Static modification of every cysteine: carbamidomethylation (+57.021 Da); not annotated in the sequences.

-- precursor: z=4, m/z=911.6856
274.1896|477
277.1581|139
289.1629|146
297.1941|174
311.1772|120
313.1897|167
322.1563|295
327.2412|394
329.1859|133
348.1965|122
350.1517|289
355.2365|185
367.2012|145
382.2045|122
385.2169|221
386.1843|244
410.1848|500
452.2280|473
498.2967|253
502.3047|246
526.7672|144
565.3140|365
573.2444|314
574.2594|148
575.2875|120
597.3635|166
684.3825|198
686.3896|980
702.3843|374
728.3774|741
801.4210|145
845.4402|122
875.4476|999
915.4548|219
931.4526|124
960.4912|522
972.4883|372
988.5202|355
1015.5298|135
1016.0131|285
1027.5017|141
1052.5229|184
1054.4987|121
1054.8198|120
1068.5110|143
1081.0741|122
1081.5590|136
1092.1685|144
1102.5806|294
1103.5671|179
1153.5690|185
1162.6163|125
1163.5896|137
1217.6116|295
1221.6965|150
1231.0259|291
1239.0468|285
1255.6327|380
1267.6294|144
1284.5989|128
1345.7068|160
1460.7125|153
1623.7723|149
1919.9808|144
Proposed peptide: VAAIQSIFISHPTGEMMQAM[+15.9949]AEMTHNDPSVEVR (possible, 40%); else VAAIQSIFISHPTGEMM[+15.9949]QAMAEMTHNDPSVEVR (unlikely, 25%); else VAAIQSIFISHPTGEM[+15.9949]MQAMAEMTHNDPSVEVR (unlikely, 20%); else anything else (unlikely, 15%)
Too few site-determining ions to place the modification firmly.
Neutral mass: 3642.713 Da
Peak labels, taking the likeliest candidate:
mz,ion
686.39,y6+
274.19,y2+
327.24,a4+
322.16,int SHP
1239.05,y22++
502.30,y4+
385.22,y3-H2O+
915.45,y8+
355.24,b4+
1153.57,y10+
1052.52,y9+
313.19,int AIQ
801.42,y7+
526.77,y9++
329.19,int IQS
1284.60,y11+
348.20,int SIF
1054.50,y28+++

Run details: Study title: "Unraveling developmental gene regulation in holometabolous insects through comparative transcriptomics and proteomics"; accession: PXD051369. The material is from Bombyx mori. Recorded for this sample: material: whole animal; time: egg, freshly laid (white); stage: egg. Digestion: trypsin. Fragment spectra were generated by HCD and measured on Orbitrap Exploris 480.